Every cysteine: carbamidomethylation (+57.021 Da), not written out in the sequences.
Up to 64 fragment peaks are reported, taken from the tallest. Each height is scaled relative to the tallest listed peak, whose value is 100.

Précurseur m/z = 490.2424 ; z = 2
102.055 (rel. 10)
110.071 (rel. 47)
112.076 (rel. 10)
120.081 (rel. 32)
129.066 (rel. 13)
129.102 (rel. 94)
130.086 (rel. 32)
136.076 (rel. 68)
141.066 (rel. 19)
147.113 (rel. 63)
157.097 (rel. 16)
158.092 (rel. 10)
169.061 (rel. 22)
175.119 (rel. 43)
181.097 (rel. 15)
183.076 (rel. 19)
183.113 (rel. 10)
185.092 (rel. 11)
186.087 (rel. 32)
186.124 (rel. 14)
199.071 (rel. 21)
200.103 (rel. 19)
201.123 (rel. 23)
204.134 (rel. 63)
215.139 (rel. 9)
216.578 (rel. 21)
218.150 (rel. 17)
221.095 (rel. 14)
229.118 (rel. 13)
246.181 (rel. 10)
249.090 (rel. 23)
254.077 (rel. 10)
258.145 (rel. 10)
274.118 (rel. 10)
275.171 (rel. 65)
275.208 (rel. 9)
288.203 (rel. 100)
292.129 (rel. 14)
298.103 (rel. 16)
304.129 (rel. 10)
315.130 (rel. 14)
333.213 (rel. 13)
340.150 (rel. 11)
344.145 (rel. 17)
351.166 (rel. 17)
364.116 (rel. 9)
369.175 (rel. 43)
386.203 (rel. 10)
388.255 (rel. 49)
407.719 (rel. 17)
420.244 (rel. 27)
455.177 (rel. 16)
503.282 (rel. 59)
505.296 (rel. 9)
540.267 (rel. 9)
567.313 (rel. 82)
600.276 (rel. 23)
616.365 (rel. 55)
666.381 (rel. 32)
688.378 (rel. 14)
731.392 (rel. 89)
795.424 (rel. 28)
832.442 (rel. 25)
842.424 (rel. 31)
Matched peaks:
y1 +K	147.113
y2 +G	204.134
y3 +A	275.171
y4 +L	388.255
y5 +D	503.282
y6 +L	616.365
y7 +D	731.392
y8 +T	832.442
b2 +M[Oxidation]T	249.090
b3 +D	364.116
y1-H2O	129.102
y1-NH3	130.086
y2-H2O	186.124
y3-NH3	258.145
y8-H2O²⁺	407.719
b2-CH4SO	185.092
a2	221.095
internal DLD	344.145
Call: M[Oxidation]TDLDLAGK (confidence 80%); or M[Oxidation]TDIDLAGK (confidence 20%)
Observed mass: 978.470 Da

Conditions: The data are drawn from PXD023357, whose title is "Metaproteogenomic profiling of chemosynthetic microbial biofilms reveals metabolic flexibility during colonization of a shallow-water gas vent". The sample: organism: microbial mat metagenome (Epsilon- and Gammaproteobacteria); material: filamentous microbial biofilm; setting: shallow-water marine gas vent, about 3 m depth; extract: total protein, Laemmli buffer and urea, in-gel trypsin digest; method: label-free nanoLC-MS/MS, C18, Q Exactive HF, data-dependent acquisition. Digestion enzyme: trypsin.